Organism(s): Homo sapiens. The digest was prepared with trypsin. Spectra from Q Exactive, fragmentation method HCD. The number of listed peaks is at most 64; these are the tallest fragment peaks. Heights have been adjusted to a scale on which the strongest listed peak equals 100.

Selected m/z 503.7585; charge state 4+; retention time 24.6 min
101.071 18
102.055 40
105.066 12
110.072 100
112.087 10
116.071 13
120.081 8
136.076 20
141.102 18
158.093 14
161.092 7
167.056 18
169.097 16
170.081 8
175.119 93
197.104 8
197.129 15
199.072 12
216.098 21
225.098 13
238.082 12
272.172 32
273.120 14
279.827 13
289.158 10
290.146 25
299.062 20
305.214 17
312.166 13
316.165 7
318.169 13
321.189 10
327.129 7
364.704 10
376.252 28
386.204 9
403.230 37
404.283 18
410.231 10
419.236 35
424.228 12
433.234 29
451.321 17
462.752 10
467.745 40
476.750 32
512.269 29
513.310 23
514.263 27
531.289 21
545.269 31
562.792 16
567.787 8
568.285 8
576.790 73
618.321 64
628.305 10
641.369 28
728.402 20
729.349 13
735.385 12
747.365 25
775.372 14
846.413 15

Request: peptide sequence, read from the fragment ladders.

For the precursor at m/z 503.7585 in charge state 4+, the neutral mass is 2011.005 Da.

Take water plus a proton (19.018) as the start and read the y series from the C-terminus:
y1 175.119: +156.101 = R
y2 290.146: +115.027 = D
y3 403.230: +113.084 = L/I
y4 531.289: +128.059 = Q
y5 618.321: +87.032 = S
y6 747.365: +129.044 = E
Subtracting the last y ion from MH+: 1264.65 = an open gap

b series from the N-terminal end, starting value H+ (1.007):
b1 376.252: +375.245 = A with the terminal +304.21
b2 513.310: +137.058 = H
b3 641.369: +128.059 = Q
b4 728.402: +87.033 = S

From b 728.402, y 747.365 and the neutral mass: 537.25 = an open gap

That gives [TMTpro]-AHQS<gap 537.25>ESQLDR; these steps do not settle the rest. I and L are not distinguished.

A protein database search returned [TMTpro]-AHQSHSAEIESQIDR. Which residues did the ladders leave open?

Gap 537.25 -> HSAEI (537.255)
The peptide's calculated mass is 2011.004 Da.

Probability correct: 0.99
Fragment annotation: Q immonium 101.071, E immonium 102.055, H immonium 110.072, R-NH3 immonium 112.087, y1-NH3 158.093, y1 175.119, SH-CO internal 197.104, QS internal 216.098, SH internal 225.098, y2-NH3 273.120, b5+++ 289.158, y2 290.146, intact tag 305.214, b6+++ 318.169, b3++ 321.189, b4++ 364.704, b1 376.252, y3-NH3 386.204, y3 403.230, b5-H2O++ 424.228, b5++ 433.234, b6-H2O++ 467.745, b6++ 476.750, b7++ 512.269, b2 513.310, y4-NH3 514.263, y4 531.289, b8-H2O++ 567.787, b8-H2O++ iso1 568.285, b8++ 576.790, y5 618.321, b3 641.369, b4 728.402, y6-H2O 729.349, y6 747.365